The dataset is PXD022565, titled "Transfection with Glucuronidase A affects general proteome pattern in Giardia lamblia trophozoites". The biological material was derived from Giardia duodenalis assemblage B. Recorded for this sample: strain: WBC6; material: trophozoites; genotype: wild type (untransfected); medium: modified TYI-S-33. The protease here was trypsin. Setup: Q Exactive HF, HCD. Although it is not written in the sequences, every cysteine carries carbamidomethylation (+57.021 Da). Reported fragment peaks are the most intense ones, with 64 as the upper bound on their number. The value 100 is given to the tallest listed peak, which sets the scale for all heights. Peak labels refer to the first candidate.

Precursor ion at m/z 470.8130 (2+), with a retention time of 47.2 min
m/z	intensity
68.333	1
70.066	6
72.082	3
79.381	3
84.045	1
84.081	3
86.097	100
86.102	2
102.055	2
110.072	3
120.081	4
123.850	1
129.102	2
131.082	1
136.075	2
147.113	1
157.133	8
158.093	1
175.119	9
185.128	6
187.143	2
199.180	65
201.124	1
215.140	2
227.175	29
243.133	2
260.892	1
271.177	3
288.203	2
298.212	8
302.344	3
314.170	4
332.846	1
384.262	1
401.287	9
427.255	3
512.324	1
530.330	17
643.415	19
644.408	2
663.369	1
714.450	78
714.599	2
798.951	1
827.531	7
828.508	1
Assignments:
84.05 Imm-E-H2O
86.10 Imm-L/I
102.06 Imm-E
157.13 internal LA-CO
158.09 y1-NH3
175.12 y1
185.13 internal LA
199.18 a2
215.14 internal LE-CO
227.18 b2
243.13 internal LE
271.18 y2-NH3
288.20 y2
298.21 b3
314.17 internal ALE
384.26 y3-NH3
401.29 y3
427.26 internal LALE
512.32 y4-H2O
530.33 y4
643.42 y5
714.45 y6
827.53 y7
Top candidate: LLALEILR [secure, 99%]
Intensity explained: 89% | Bond coverage: 7 of 7 | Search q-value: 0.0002 | Protein match: 20S proteasome alpha subunit 5 (QR46_4161, A0A132NPA9) | Organism: Giardia duodenalis | Neutral mass: 939.611 Da | Stretches of unproven order: none